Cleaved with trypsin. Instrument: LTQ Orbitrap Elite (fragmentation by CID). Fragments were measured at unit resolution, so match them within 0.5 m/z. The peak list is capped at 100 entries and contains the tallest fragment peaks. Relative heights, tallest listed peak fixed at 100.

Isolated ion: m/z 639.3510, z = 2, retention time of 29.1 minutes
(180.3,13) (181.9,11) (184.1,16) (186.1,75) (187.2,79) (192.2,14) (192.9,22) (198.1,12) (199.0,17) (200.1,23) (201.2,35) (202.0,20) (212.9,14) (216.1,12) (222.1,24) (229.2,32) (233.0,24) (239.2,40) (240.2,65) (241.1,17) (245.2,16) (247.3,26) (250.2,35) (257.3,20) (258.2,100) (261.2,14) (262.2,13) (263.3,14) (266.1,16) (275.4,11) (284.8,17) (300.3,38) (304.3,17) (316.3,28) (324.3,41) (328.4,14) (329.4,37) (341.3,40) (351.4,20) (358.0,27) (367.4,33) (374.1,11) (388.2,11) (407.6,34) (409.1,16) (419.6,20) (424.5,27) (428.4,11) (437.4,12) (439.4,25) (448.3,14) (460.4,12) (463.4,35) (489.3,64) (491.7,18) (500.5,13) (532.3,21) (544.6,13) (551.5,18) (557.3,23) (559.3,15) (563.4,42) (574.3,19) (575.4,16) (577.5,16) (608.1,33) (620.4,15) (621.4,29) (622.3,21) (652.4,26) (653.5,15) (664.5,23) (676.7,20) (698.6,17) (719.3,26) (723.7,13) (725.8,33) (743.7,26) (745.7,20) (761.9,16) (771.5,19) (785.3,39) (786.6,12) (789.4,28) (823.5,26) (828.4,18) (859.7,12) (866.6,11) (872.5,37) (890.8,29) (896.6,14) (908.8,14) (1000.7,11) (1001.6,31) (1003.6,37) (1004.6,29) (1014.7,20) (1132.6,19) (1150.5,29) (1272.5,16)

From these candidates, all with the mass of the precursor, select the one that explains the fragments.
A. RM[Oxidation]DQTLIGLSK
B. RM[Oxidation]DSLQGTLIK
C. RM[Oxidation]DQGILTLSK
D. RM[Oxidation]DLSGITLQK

(D)

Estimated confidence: 95%
Fragment ions: 304.3 [b2] | 388.2 [y3] | 489.3 [y4] | 532.3 [b4] | 771.5 [b7-H2O] | 789.4 [b7] | 859.7 [y8] | 872.5 [b8-H2O] | 1003.6 [b9] | 1004.6 [b9 isotope]